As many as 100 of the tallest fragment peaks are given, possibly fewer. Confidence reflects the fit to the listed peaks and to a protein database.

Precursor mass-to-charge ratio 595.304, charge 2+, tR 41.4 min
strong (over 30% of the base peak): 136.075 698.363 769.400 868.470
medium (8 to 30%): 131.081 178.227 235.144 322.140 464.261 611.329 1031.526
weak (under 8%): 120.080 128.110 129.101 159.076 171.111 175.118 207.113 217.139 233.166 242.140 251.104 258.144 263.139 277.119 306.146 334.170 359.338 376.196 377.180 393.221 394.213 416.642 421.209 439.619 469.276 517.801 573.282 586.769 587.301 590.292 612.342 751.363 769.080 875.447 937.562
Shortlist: {"SAYVASFAFAR": "99%"}
PTMs: none; Elemental formula: C56H80N14O15; Calculated monoisotopic mass: 1188.5928 Da; Matched intensity: 83%; Measured neutral mass: 1188.593 Da; Specificity: one end was not made by the enzyme
Fragment annotation: y7 (769.400), Imm-Y (136.075), y8 (868.470), y6 (698.363), b3 (322.140), internal YV-CO (235.144), y9 (1031.526), y5 (611.329), y4 (464.261), a2 (131.081), b2 (159.076), y1 (175.118), internal YV (263.139), y3 (393.221), b4 (421.209), y3-NH3 (376.196), internal ASF (306.146), Imm-F (120.080), internal VA (171.111), internal ASFA (377.180), internal VAS (258.144)

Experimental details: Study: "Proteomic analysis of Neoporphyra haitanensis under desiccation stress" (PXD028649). The analysed material came from Pyropia haitanensis. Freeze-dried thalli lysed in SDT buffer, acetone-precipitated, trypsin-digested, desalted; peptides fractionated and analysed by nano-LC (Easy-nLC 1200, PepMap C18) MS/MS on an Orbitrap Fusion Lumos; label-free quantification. Conditions of this sample: material: thalli; treatment: desiccation to 5% relative water content. The peptides result from digestion with trypsin. MS/MS on Orbitrap Fusion Lumos, fragmentation by HCD.